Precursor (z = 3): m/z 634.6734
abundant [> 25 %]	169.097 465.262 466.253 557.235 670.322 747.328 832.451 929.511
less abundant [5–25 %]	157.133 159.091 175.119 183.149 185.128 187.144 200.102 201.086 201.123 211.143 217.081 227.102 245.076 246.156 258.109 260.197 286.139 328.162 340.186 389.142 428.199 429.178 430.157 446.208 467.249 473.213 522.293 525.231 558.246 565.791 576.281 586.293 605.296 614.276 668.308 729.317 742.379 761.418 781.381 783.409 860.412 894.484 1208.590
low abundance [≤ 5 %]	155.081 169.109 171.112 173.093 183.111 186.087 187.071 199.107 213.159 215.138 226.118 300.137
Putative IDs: {"FGLDGGEALIPAMEQIIK": 0.90}
Molecular formula: C86H140N20O26S | Precursor mass error: +0.8 ppm | Matched intensity: 44% | Bonds covered: 7 of 17 | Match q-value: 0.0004 | Protein: 2-oxoglutarate dehydrogenase E1 component (sucA, Q5LXC7) | Protein positions: 260-277 | Species: Ruegeria pomeroyi | Observed mass: 1900.998 Da
Fragment assignments: y8 (929.511); y8++ (465.262); y7 (832.451); b8 (747.328); PAMEQ internal (557.235); PAMEQI internal (670.322); b9 (860.412); y6 (761.418); PAME internal (429.178); y2 (260.197); GEA internal (258.109); b8-H2O (729.317); y3++ (187.144); GLD internal (286.139); PAM internal (300.137)

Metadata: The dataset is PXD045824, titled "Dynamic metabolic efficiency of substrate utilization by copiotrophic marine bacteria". Species in the dataset: Alteromonas macleodii and Ruegeria pomeroyi DSS-3. Digested with trypsin. Recorded on Orbitrap Fusion.